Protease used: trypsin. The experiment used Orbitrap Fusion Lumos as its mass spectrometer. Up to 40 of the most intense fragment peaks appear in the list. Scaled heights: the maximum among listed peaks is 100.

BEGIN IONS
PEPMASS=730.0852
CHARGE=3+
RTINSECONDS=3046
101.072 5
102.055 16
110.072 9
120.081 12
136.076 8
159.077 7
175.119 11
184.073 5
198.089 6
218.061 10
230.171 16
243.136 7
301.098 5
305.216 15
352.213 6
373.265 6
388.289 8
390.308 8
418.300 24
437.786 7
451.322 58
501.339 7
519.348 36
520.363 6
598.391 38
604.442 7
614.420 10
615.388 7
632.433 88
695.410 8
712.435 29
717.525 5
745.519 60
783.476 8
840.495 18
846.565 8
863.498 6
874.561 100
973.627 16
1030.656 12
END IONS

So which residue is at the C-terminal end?
The residue is lysine (K).

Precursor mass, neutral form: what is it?
Multiplying (m/z − 1.00728) by 3 gives a neutral mass of 2187.234 Da.

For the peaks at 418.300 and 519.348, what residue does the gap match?
Measured gap 101.048 versus residue mass 101.048: a match to threonine (T).

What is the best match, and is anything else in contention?
(+304.21)-LTLLEVGC(+57.02)GTGANFK(+304.21)
Match probability: 99%

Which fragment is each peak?
102.055 [immonium E]; 120.081 [immonium F]; 159.077 [internal GT]; 218.061 [internal GC(+57.02)]; 243.136 [internal LE]; 305.216 [whole tag]; 390.308 [a1]; 418.300 [b1]; 451.322 [y1]; 501.339 [b2-H2O]; 519.348 [b2]; 598.391 [y2]; 604.442 [a3]; 614.420 [b3-H2O]; 632.433 [b3]; 695.410 [y3-NH3]; 712.435 [y3]; 717.525 [a4]; 745.519 [b4]; 783.476 [y4]; 840.495 [y5]; 846.565 [a5]; 874.561 [b5]; 973.627 [b6]; 1030.656 [b7]